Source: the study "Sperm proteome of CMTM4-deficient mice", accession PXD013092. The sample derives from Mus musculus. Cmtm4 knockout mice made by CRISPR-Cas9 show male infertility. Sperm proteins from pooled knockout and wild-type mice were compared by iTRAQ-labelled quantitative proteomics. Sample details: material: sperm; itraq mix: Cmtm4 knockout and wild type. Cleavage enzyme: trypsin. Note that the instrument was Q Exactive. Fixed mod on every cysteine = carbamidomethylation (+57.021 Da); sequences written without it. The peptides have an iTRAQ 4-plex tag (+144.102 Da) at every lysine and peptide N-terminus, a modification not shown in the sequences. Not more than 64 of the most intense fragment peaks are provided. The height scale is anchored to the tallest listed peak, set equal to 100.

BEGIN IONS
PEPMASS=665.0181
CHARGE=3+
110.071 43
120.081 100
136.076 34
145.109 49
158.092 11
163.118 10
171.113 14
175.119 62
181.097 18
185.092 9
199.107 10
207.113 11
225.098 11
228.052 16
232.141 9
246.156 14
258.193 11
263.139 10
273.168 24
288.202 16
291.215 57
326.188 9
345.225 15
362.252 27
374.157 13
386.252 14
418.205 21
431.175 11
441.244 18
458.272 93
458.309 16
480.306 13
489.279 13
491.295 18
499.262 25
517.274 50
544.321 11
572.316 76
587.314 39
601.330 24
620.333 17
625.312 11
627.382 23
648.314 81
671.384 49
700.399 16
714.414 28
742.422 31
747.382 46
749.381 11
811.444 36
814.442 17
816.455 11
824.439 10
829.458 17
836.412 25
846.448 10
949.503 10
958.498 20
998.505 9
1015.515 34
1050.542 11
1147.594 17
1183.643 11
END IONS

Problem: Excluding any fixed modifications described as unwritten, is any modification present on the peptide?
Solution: No modifications to list.

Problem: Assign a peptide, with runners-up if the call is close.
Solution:
  GESVMVVPTLSEEEAK, probability 99%

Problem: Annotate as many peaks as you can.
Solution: y1+ +K (291.215), y2+ +A (362.252), y3+ +E (491.295), y4+ +E (620.333), y5+ +E (749.381), y6+ +S (836.412), y7+ +L (949.503), y8+ +T (1050.542), y9+ +P (1147.594), b3+ +GES (418.205), b4+ +V (517.274), b5+ +M (648.314), b6+ +V (747.382), b7+ +V (846.448), y2-NH3+ (345.225), b4-H2O+ (499.262), a4+ (489.279), intact tag (145.109)

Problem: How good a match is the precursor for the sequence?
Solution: The error is -0.2 ppm, given a calculated m/z of 665.0182.

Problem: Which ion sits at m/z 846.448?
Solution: m/z 846.448: b7+, the first 7 residues (GESVMVV), charge 1+.